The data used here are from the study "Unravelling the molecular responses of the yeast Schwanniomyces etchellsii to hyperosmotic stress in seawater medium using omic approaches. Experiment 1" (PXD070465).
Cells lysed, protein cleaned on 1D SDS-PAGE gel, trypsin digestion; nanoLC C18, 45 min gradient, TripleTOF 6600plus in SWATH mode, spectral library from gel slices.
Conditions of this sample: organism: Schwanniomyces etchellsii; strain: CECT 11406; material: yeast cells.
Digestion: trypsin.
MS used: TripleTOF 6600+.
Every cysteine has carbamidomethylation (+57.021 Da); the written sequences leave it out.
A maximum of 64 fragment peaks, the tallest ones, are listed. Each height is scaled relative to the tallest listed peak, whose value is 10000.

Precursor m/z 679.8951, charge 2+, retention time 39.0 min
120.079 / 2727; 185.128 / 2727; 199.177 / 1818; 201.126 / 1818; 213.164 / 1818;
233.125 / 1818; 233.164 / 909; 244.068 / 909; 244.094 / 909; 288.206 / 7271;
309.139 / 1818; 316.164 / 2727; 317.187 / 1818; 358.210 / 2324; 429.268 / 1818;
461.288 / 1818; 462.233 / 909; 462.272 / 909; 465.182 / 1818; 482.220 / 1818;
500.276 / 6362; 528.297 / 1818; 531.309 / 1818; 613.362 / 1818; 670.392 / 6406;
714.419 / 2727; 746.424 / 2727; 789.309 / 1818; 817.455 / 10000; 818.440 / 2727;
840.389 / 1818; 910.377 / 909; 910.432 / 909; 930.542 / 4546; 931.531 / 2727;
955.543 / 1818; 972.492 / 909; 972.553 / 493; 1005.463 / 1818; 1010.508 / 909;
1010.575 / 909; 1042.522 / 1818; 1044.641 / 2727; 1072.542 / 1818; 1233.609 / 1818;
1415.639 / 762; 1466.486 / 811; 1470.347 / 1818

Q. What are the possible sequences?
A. IAMLLFGIPDIR
Assignment confidence: 99%
Other possibilities: -

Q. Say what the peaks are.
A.
* 120.079 = imm(F)
* 185.128 = b2
* 288.206 = y2
* 316.164 = b3
* 500.276 = y4
* 613.362 = y5
* 670.392 = y6
* 746.424 = b7
* 817.455 = y7
* 930.542 = y8

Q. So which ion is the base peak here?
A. The signal at m/z 817.455 is annotated y7: the last 7 residues (FGIPDIR), charge 1+.

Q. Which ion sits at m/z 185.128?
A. You are looking at b2 at m/z 185.128, which corresponds to the first 2 residues (IA), charge 1+.

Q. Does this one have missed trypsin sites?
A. Missed sites: 0.

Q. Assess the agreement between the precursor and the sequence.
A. Compared with the calculated m/z (679.8969), the error amounts to -2.6 ppm.